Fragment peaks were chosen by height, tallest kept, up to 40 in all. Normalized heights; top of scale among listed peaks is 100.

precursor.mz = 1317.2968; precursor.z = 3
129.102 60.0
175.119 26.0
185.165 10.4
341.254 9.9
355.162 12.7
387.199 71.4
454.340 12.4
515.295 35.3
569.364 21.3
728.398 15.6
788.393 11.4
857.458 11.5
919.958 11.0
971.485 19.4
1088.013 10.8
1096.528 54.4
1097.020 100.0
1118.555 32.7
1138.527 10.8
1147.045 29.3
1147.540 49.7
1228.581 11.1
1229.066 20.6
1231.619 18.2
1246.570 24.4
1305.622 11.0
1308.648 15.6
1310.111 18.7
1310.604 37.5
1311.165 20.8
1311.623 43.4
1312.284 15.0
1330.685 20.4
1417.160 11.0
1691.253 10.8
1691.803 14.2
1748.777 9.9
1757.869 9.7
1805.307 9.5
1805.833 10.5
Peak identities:
y_18²⁺	1097.020
y_3	387.199
y_19²⁺	1147.540
precursor-NH3³⁺	1311.623
y_21²⁺	1310.604
y_4	515.295
y_9	1118.555
y_1	175.119
y_31³⁺	1246.570
b_5	569.364
y_20²⁺	1229.066
b_12	1330.685
y_8	971.485
b_11	1231.619
y_6	728.398
b_4	454.340
b_8	857.458
y_13²⁺	788.393
y_23²⁺	1417.160
y_19-H2O²⁺	1138.527
y_18-H2O²⁺	1088.013
y_28²⁺	1691.253
a_2	185.165
y_29²⁺	1748.777
b_3	341.254
b_15	1757.869
y_30²⁺	1805.307
Ranking: {"VLKLDSSNMENVYYTPQ[+0.9840]EFDEQSLFNENVKPDR": "doubtful, 30%", "VLKLDSSNMENVYYTPQEFDEQ[+0.9840]SLFNENVKPDR": "doubtful, 25%", "VLKLDSSNMENVYYTPQEFDEQSLFNENVKPDR via the M+1 peak": "doubtful, 20%"}
Measured neutral mass: 3948.869 Da

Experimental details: The sample was obtained from Akkermansia muciniphila ATCC BAA-835. The sample: strain: MucT (ATCC BAA-835); material: cells; medium: basal medium; treatment: vehicle control; time: 12 h. The digestion used trypsin. Fragmentation: HCD; instrument: Orbitrap Exploris 480.